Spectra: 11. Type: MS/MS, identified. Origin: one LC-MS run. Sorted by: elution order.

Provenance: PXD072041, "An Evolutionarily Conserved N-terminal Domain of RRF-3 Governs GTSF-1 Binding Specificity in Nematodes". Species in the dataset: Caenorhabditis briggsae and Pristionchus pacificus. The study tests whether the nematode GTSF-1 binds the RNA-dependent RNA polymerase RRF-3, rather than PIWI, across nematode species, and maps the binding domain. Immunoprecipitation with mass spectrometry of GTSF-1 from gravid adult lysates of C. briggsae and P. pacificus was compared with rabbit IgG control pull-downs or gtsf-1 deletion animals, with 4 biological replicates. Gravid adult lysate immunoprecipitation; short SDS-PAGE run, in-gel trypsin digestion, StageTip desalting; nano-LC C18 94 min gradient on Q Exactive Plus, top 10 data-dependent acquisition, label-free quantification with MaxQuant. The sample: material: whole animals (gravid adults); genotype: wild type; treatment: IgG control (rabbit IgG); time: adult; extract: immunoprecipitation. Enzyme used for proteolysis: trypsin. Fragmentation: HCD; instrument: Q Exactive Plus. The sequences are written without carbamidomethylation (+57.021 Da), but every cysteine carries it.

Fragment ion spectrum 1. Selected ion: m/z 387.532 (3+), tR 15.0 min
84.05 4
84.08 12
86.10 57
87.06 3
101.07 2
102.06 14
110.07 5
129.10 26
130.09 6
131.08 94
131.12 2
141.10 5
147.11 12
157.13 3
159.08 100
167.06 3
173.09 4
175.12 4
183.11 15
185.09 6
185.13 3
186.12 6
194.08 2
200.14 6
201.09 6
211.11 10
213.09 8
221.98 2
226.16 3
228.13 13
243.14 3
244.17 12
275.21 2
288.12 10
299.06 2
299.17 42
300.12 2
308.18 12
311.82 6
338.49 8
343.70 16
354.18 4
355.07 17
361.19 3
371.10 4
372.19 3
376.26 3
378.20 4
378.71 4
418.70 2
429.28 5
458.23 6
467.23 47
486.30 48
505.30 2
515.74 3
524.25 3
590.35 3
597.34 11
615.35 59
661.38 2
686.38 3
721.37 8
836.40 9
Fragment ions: y1 +K = 147.11, y2 +K = 275.21, y3 +T = 376.26, y4 +E = 505.30, y6 +SE = 721.37, y6++ = 361.19, y7 +D = 836.40, y7++ = 418.70, y8++ +P = 467.23, y8+++ = 311.82, y9++ +N = 524.25, b2 +LN = 228.13, y1-H2O = 129.10, y1-NH3 = 130.09, y8-H2O++ = 458.23, y9-NH3++ = 515.74, b2-NH3 = 211.11, a2 = 200.14, internal-PDS = 300.12, imm E-H2O = 84.05, imm K-NH3 = 84.08, imm L/I = 86.10, imm N = 87.06, imm E = 102.06
Possible peptides: {"LNPDSEETKK": "99%"}
Modified residues: none
Elemental formula: C48H81N13O20
Monoisotopic mass: 1159.5721 Da
Backbone bonds with an ion: 8 of 9
Protein's organism: Pristionchus pacificus
Measured neutral mass: 1159.574 Da

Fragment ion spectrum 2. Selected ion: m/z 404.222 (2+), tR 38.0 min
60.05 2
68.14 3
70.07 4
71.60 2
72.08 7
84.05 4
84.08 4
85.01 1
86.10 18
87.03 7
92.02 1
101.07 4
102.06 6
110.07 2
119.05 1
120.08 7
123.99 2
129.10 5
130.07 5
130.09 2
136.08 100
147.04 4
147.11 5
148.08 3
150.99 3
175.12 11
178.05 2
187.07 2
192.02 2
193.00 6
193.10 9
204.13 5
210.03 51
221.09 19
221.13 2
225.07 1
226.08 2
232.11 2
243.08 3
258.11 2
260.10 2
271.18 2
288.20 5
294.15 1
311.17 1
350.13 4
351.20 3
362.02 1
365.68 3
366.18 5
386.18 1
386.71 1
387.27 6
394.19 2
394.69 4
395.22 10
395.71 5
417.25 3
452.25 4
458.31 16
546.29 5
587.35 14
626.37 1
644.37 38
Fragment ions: y1 +R = 175.12, y2 +I = 288.20, y3 +V = 387.27, y4 +A = 458.31, y5 +E = 587.35, y6 +G = 644.37, b2 +YG = 221.09, b3 +E = 350.13, y2-NH3 = 271.18, y6-H2O = 626.37, a2 = 193.10, parent-H2O++ = 395.22, internal-GE = 187.07, internal-GEA = 258.11, imm V = 72.08, imm E-H2O = 84.05, imm L/I = 86.10, imm E = 102.06, imm Y = 136.08
Possible peptides: {"YGEAVIR": "99%"}
Modified residues: none
Elemental formula: C36H58N10O11
Monoisotopic mass: 806.4287 Da
Backbone bonds with an ion: 6 of 6
Protein's organism: Pristionchus pacificus
Measured neutral mass: 806.429 Da

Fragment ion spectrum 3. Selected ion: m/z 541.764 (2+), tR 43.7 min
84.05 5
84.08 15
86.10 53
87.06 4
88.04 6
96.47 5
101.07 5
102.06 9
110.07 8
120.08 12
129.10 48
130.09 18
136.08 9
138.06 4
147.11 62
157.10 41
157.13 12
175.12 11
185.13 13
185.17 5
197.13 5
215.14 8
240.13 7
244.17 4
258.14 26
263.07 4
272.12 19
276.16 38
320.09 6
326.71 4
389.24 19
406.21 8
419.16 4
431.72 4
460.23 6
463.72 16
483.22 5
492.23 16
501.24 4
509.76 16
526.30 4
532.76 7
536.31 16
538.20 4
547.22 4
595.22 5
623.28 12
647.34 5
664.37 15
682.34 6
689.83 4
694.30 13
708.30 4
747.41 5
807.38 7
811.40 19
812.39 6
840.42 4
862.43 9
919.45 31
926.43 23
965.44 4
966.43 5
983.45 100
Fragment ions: y1 +K = 147.11, y2 +E = 276.16, y3 +I = 389.24, y4 +F = 536.31, y5 +Q = 664.37, y6 +M(ox) = 811.40, y6++ = 406.21, y7 +D = 926.43, y7++ = 463.72, y8 +G = 983.45, y8++ = 492.23, b2 +VG = 157.10, b3 +D = 272.12, b4 +M(ox) = 419.16, b5 +Q = 547.22, b7 +FI = 807.38, y1-NH3 = 130.09, y2-H2O = 258.14, y5-NH3 = 647.34, y6-CH4SO = 747.41, y7-CH4SO = 862.43, y7-CH4SO++ = 431.72, y8-CH4SO = 919.45, y8-H2O = 965.44, y8-NH3 = 966.43, y8-CH4SO++ = 460.23, y8-H2O++ = 483.22, a2 = 129.10, parent-CH4SO++ = 509.76, parent-H2O++ = 532.76, internal-DM(ox) = 263.07, internal-GDM(ox) = 320.09, internal-DM(ox)QF = 538.20, imm E-H2O = 84.05, imm K-NH3 = 84.08, imm L/I = 86.10, imm D = 88.04, imm Q = 101.07, imm E = 102.06, imm F = 120.08
Possible peptides: {"VGDM(ox)QFIEK": "99%"}
Modified residues: oxidation on M4
Elemental formula: C47H75N11O16S
Monoisotopic mass: 1081.5114 Da
Backbone bonds with an ion: 8 of 8
Protein's organism: Pristionchus pacificus
Measured neutral mass: 1081.513 Da

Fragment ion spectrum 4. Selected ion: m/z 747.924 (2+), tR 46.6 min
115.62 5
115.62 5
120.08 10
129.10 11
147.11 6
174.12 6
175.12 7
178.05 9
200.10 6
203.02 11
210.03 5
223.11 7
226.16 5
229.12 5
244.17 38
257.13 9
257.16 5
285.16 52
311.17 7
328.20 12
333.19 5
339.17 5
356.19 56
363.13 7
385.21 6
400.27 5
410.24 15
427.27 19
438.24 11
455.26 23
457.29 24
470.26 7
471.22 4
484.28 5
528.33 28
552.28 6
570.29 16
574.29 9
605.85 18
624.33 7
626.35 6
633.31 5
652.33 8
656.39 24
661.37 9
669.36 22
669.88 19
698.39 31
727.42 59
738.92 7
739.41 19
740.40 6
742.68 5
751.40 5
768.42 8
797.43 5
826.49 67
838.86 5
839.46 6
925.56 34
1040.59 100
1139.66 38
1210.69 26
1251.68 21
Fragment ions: y1 +K = 147.11, y2 +P = 244.17, y3 +R = 400.27, y4 +G = 457.29, y5 +A = 528.33, y6 +Q = 656.39, y7 +A = 727.42, y8 +V = 826.49, y9 +V = 925.56, y10 +D = 1040.59, y11 +V = 1139.66, y12 +A = 1210.69, y12++ = 605.85, y13++ +Q = 669.88, y14++ +G = 698.39, b3 +VGQ = 285.16, b4 +A = 356.19, b5 +V = 455.26, b6 +D = 570.29, b7 +V = 669.36, b8 +V = 768.42, b9 +A = 839.46, b13 = 1251.68, b13++ = 626.35, y2-H2O = 226.16, y13-NH3++ = 661.37, b4-NH3 = 339.17, b5-NH3 = 438.24, b6-H2O = 552.28, b7-NH3 = 652.33, b8-NH3 = 751.40, a2 = 129.10, a3 = 257.16, a4 = 328.20, a5 = 427.27, parent-H2O++ = 738.92, parent-NH3++ = 739.41, internal-QA = 200.10, internal-GQA = 257.13, internal-AVDV = 385.21
Possible peptides: {"VGQAVDVVAQAGRPK": "99%"}
Modified residues: none
Elemental formula: C64H111N21O20
Monoisotopic mass: 1493.8314 Da
Backbone bonds with an ion: 14 of 14
Protein's organism: Pristionchus pacificus
Measured neutral mass: 1493.833 Da

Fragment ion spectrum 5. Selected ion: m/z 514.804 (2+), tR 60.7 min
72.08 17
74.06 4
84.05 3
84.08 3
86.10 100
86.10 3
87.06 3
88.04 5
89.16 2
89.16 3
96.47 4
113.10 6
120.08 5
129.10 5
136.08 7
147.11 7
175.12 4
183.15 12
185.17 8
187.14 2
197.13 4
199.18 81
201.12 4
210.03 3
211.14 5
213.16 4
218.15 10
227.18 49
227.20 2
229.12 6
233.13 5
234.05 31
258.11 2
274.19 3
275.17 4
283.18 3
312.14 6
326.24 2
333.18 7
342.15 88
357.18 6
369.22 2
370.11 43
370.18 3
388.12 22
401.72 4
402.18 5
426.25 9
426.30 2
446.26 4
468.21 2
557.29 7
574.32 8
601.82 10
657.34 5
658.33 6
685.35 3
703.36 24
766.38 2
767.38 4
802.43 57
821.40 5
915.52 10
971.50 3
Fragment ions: y1 +K = 147.11, y2 +A = 218.15, y3 +D = 333.18, y4 +I = 446.26, y5 +Q = 574.32, y6 +E = 703.36, y7 +V = 802.43, y7++ = 401.72, y8 +L = 915.52, b2 +LL = 227.18, b3 +V = 326.24, y1-H2O = 129.10, y2-NH3 = 201.12, y5-NH3 = 557.29, y6-H2O = 685.35, a2 = 199.18, internal-LV-CO = 185.17, internal-LV = 213.16, internal-VE = 229.12, internal-EQ = 258.11, internal-VEQ = 357.18, imm V = 72.08, imm E-H2O = 84.05, imm K-NH3 = 84.08, imm L/I = 86.10, imm D = 88.04
Possible peptides: {"LLVEQIDAK": "99%"}
Modified residues: none
Elemental formula: C46H81N11O15
Monoisotopic mass: 1027.5914 Da
Backbone bonds with an ion: 8 of 8
Protein's organism: Pristionchus pacificus
Measured neutral mass: 1027.593 Da

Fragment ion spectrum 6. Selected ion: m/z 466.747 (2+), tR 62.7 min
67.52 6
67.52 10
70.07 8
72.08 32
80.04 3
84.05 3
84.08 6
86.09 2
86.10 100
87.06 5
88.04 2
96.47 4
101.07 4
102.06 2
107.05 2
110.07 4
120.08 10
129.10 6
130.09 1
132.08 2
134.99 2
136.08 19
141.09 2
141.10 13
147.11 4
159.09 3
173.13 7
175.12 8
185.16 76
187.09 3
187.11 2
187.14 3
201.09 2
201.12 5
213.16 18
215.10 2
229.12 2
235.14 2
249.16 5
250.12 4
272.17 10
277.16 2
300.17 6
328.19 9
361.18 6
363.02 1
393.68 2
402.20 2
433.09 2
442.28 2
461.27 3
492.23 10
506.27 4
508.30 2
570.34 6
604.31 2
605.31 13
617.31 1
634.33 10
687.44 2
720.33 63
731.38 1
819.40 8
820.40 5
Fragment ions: y1 +R = 175.12, y3 +GE = 361.18, y4 +M = 492.23, y5 +L = 605.31, y6 +D = 720.33, y7 +V = 819.40, b2 +LV = 213.16, b3 +D = 328.19, a2 = 185.16, internal-VD-CO = 187.11, internal-DL-CO = 201.12, internal-VD = 215.10, internal-DL = 229.12, imm V = 72.08, imm E-H2O = 84.05, imm L/I = 86.10, imm D = 88.04, imm E = 102.06
Possible peptides: {"LVDLMGER": "99%"}
Modified residues: none
Elemental formula: C39H69N11O13S
Monoisotopic mass: 931.4797 Da
Backbone bonds with an ion: 6 of 7
Protein's organism: Pristionchus pacificus
Measured neutral mass: 931.479 Da

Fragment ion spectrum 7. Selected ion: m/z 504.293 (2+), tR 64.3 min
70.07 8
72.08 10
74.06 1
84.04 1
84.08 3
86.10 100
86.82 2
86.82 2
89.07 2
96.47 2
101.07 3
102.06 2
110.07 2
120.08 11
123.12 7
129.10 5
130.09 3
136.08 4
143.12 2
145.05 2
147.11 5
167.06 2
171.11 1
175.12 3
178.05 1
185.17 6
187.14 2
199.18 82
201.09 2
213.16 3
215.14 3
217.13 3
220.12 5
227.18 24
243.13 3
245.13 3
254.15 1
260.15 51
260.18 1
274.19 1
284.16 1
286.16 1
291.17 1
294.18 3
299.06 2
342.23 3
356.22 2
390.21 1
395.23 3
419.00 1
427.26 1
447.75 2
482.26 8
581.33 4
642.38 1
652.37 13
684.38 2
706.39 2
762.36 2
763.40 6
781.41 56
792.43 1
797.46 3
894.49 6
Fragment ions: y1 +K = 147.11, y2 +F = 294.18, y3 +T = 395.23, y4 +S = 482.26, y5 +V = 581.33, y5++ = 291.17, y6 +A = 652.37, y7 +E = 781.41, y8 +I = 894.49, y8++ = 447.75, b2 +LI = 227.18, b3 +E = 356.22, b4 +A = 427.26, y1-H2O = 129.10, y1-NH3 = 130.09, y7-H2O = 763.40, a2 = 199.18, internal-AV-CO = 143.12, internal-AV = 171.11, internal-EA = 201.09, internal-IE-CO = 215.14, internal-IE = 243.13, imm V = 72.08, imm T = 74.06, imm E-H2O = 84.04, imm K-NH3 = 84.08, imm L/I = 86.10, imm E = 102.06, imm F = 120.08
Possible peptides: {"LIEAVSTFK": "99%"}
Modified residues: none
Elemental formula: C47H78N10O14
Monoisotopic mass: 1006.5699 Da
Backbone bonds with an ion: 8 of 8
Protein's organism: Pristionchus pacificus
Measured neutral mass: 1006.571 Da

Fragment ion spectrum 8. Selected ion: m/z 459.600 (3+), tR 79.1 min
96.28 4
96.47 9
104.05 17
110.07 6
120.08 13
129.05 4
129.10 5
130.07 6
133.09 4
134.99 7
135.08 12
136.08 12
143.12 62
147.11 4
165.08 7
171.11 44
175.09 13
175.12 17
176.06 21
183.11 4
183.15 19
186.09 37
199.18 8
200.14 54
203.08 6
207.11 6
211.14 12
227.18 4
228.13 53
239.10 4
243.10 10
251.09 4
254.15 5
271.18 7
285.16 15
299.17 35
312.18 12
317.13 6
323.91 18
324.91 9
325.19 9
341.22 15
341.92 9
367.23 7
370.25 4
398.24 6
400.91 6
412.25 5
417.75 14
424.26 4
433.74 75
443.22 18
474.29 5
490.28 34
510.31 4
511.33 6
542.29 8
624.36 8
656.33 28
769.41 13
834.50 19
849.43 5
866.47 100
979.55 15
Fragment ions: y1 +R = 175.12, y2 +H = 312.18, y3 +M = 443.22, y4 +V = 542.29, y5 +N = 656.33, y6 +L = 769.41, y7 +P = 866.47, y7++ = 433.74, y8 +L = 979.55, y8++ = 490.28, b2 +VA = 171.11, b3 +N = 285.16, b4 +I = 398.24, b5 +L = 511.33, y7-NH3 = 849.43, a2 = 143.12, a4 = 370.25, internal-LP-CO = 183.15, internal-AN = 186.09, internal-IL-CO = 199.18, internal-NI-CO = 200.14, internal-LP = 211.14, internal-IL = 227.18, internal-NI = 228.13, internal-ANI = 299.17, internal-PLN = 325.19, internal-NIL = 341.22, internal-ANIL = 412.25, internal-PLNV = 424.26, imm M = 104.05, imm H = 110.07
Possible peptides: {"VANILPLNVMHR": "99%"}
Modified residues: none
Elemental formula: C61H105N19O15S
Monoisotopic mass: 1375.7758 Da
Backbone bonds with an ion: 10 of 11
Protein's organism: Pristionchus pacificus
Measured neutral mass: 1375.778 Da

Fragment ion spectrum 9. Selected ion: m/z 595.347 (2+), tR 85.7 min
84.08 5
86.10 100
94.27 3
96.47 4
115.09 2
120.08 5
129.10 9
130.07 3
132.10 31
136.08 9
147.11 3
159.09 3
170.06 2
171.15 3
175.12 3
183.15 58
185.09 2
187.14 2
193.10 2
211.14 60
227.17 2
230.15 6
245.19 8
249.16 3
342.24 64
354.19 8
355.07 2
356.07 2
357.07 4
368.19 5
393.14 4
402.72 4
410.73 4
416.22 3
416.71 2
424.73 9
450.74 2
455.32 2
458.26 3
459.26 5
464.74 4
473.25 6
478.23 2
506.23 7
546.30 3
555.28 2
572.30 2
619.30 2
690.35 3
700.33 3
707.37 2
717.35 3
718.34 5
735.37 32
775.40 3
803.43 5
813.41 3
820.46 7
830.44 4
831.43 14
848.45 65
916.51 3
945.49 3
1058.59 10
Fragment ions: y1 +L = 132.10, y2 +I = 245.19, y3 +P = 342.24, y4 +I = 455.32, b2 +TK = 230.15, b4 +ID = 458.26, b5 +N = 572.30, b6 +Y = 735.37, b6++ = 368.19, b7 +I = 848.45, b7++ = 424.73, b8++ +P = 473.25, b9 +I = 1058.59, y2-H2O = 227.17, b5-NH3 = 555.28, b6-H2O = 717.35, b6-NH3 = 718.34, b7-H2O = 830.44, b7-NH3 = 831.43, b7-NH3++ = 416.22, b8-NH3++ = 464.74, a6 = 707.37, a7 = 820.46, internal-IP-CO = 183.15, internal-IP = 211.14, internal-DNY = 393.14, internal-IDNY = 506.23, imm K-NH3 = 84.08, imm L/I = 86.10, imm Y = 136.08
Possible peptides: {"TKIDNYIPIL": "99%"}
Modified residues: none
Elemental formula: C56H92N12O16
Monoisotopic mass: 1188.6754 Da
Backbone bonds with an ion: 7 of 9
Measured neutral mass: 1188.679 Da

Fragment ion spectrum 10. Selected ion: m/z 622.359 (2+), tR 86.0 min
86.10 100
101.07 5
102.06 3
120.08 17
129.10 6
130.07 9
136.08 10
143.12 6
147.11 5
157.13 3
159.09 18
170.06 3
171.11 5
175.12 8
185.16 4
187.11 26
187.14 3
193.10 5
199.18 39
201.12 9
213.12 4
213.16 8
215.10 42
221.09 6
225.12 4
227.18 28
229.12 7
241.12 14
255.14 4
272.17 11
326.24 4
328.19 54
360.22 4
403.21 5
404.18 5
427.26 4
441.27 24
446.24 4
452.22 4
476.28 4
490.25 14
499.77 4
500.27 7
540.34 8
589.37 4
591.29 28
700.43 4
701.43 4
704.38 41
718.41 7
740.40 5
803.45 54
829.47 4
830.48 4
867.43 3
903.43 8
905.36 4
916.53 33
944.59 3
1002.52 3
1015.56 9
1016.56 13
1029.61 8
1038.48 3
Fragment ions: y1 +R = 175.12, y2 +P = 272.17, y3 +M = 403.21, y4 +S = 490.25, y5 +T = 591.29, y6 +L = 704.38, y7 +V = 803.45, y8 +I = 916.53, y9 +I = 1029.61, b2 +DV = 215.10, b3 +I = 328.19, b4 +I = 441.27, b5 +V = 540.34, y2-NH3 = 255.14, a2 = 187.11, internal-VI-CO = 185.16, internal-II-CO = 199.18, internal-VI = 213.16, internal-II = 227.18, internal-VII = 326.24, imm L/I = 86.10
Possible peptides: {"DVIIVLTSMPR": "99%"}
Modified residues: none
Elemental formula: C55H98N14O16S
Monoisotopic mass: 1242.7006 Da
Backbone bonds with an ion: 9 of 10
Protein's organism: Pristionchus pacificus
Measured neutral mass: 1242.703 Da

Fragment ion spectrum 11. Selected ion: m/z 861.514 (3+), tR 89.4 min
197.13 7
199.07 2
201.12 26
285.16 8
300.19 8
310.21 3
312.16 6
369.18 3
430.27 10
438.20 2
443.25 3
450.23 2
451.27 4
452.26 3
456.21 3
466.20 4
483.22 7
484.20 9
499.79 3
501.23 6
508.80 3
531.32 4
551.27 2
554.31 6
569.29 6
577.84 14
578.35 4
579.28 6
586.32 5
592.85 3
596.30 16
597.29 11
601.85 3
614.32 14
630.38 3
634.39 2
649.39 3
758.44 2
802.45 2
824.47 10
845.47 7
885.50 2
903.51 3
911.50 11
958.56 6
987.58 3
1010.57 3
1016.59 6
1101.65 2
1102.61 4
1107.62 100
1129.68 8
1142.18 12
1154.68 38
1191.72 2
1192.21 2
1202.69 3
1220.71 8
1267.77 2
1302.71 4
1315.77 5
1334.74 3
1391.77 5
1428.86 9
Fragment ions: y4 = 430.27, y5 +T = 531.32, y6 +V = 630.38, y7 +Q = 758.44, y8 +S = 845.47, y9 +L = 958.56, y11 +PV = 1154.68, y11++ = 577.84, y12 +I = 1267.77, y12++ = 634.39, y20++ = 987.58, y23++ +PVI = 1142.18, y24++ +V = 1191.72, b2 +TV = 201.12, b3 +V = 300.19, b12 = 1101.65, b13 +T = 1202.69, b13++ = 601.85, b14 +I = 1315.77, b15 +I = 1428.86, b13-H2O++ = 592.85, b14-H2O++ = 649.39, internal-PVI = 310.21
Possible peptides: {"TVVPVIGGHAGITIIPVLSQVTPSVK": "99%"}
Modified residues: none
Elemental formula: C119H204N30O33
Monoisotopic mass: 2581.5207 Da
Backbone bonds with an ion: 13 of 25
Protein's organism: Pristionchus pacificus
Measured neutral mass: 2581.520 Da
Probable second peptide in the scan: ESLGNLPVSPLYYIR (2+, m/z 860.97): y3 = 451.27, b5 = 501.23, b6 = 614.32, y6 = 824.47, y7 = 911.50, y8 = 1010.57, y9 = 1107.62, y10 = 1220.71, y12 = 1391.77